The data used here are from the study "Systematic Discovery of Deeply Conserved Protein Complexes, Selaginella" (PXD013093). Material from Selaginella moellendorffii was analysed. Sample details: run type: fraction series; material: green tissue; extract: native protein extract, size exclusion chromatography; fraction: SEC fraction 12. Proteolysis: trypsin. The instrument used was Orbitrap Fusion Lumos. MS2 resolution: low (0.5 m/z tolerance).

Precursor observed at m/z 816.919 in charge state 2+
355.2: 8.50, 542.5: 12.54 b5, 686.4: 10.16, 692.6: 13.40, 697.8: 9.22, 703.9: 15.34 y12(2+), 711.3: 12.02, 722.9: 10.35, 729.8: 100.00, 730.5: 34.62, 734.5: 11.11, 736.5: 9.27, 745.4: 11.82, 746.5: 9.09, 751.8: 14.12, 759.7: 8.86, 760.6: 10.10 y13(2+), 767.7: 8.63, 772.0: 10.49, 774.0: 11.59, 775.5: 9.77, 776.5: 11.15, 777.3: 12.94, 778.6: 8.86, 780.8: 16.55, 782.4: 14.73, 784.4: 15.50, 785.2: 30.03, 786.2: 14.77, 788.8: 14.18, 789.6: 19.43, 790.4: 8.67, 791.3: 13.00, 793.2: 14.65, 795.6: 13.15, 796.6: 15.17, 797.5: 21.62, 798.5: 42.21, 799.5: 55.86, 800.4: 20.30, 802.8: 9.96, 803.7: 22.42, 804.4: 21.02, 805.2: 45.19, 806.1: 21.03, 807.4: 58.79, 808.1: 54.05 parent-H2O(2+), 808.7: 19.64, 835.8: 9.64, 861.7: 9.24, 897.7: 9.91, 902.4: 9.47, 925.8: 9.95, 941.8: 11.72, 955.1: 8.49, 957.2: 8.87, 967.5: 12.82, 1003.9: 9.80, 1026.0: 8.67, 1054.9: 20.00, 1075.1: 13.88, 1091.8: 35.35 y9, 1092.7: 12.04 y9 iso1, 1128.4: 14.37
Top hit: ILTDVGDVQIQEM(+15.99)R
Confidence: 0.90
Mods: oxidation on M13
Matched intensity: 12%
Bond coverage: 3 of 13
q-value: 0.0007
Residues whose order the peaks leave open: T3-V5, G6-R14